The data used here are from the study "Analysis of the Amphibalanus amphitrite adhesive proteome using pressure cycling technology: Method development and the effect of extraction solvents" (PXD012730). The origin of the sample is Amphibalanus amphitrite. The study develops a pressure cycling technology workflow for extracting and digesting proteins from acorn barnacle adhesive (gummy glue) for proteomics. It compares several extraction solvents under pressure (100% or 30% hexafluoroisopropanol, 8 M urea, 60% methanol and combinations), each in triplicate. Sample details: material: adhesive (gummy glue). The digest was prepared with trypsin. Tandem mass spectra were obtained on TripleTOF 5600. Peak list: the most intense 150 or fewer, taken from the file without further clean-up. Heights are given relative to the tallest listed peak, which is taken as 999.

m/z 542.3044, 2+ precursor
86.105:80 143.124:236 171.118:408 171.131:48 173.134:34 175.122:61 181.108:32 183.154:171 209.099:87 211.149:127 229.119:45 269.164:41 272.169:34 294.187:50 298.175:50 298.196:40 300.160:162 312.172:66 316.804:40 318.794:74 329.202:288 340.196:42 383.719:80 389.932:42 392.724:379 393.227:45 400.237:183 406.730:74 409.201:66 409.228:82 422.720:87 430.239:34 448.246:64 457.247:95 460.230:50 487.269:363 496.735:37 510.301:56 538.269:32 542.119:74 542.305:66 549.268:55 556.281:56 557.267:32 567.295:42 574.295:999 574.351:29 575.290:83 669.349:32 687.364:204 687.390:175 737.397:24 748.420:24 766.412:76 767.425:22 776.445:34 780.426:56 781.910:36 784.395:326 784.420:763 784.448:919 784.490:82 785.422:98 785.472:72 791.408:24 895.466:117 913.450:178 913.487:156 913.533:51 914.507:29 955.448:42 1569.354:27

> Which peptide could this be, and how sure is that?
AVEPLSSAPGR
Match confidence: firm, 99%

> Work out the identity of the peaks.
171.118 b2
175.122 y1
183.154 int(PL-CO)
211.149 int(PL)
229.119 int(VE)
272.169 a3
298.175 int(PLS)
300.160 b3
312.172 y3-NH3
329.202 y3
340.196 int(EPL)
383.719 y8-H2O 2+
392.724 y8 2+
393.227 y8 2+ isotope
400.237 y4
448.246 y9-H2O 2+
457.247 y9 2+
487.269 y5
510.301 b5
542.305 prec 2+
557.267 y6-NH3
574.295 y6
575.290 y6 isotope
687.390 y7
737.397 b8-H2O
767.425 y8-NH3
784.448 y8
895.466 y9-H2O
913.487 y9

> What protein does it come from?
Hemocytin (HMCT_1, A0A6A4WMC1), residues 494 to 504.

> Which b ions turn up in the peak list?
b2, b3 and b5.